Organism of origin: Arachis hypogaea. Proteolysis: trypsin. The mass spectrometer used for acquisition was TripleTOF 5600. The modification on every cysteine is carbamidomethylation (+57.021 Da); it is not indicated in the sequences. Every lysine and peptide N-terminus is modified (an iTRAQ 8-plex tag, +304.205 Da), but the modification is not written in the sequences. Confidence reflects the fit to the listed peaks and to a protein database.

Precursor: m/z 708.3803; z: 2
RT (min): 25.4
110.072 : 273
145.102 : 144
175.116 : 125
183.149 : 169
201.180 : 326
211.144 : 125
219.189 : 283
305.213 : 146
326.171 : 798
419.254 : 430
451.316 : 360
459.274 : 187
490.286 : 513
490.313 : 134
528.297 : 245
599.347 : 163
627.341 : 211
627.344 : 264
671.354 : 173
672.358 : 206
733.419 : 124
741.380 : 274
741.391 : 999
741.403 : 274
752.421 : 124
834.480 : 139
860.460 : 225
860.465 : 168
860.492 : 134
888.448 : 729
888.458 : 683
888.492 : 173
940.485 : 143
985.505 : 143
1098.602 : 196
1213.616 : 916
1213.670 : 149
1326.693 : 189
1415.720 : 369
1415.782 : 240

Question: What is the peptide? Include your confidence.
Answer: NAHNFPLDLA
Match confidence: 99%
Close rivals: none found

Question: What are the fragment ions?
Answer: b4 at 741.391, b8 at 1213.616, b5 at 888.458, b2 at 490.286, b1 at 419.254, imm H at 110.072, b3 at 627.344, y5 at 528.297, a5 at 860.460, b7 at 1098.602, b9 at 1326.693, internal PL-28 at 183.149, a3 at 599.347, b6 at 985.505, internal PL at 211.144

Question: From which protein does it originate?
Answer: Photosystem II protein D1 (psbA, A0A191UJ53), residues 335 to 344; the same sequence is also encoded elsewhere (other genes: 4).